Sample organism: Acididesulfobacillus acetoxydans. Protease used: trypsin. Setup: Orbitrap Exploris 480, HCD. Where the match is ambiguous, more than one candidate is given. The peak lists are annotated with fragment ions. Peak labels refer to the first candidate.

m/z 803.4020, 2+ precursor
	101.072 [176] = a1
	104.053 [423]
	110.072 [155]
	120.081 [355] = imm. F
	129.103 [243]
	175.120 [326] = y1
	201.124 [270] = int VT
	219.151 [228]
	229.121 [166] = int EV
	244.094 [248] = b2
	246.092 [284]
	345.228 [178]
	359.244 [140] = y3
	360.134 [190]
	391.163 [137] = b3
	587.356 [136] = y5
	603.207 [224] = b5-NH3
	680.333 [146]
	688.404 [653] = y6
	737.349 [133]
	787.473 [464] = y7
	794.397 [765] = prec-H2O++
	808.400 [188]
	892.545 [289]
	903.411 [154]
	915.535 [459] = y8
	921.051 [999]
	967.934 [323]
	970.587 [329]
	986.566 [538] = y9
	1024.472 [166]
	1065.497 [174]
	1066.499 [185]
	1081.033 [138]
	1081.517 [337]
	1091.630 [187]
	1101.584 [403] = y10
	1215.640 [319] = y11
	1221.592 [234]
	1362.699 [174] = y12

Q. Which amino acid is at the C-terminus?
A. Arginine (R)

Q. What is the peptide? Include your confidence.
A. QDFNDAQVTEVLAR
Certainty: 0.99
Likely co-fragmented peptide: MNNLEEMADHGVEQANYDAVR/3 at m/z 802.69, with b2 246.09, y3 345.23, b3 360.13, y7 808.40, y9 1065.50, y11 1221.59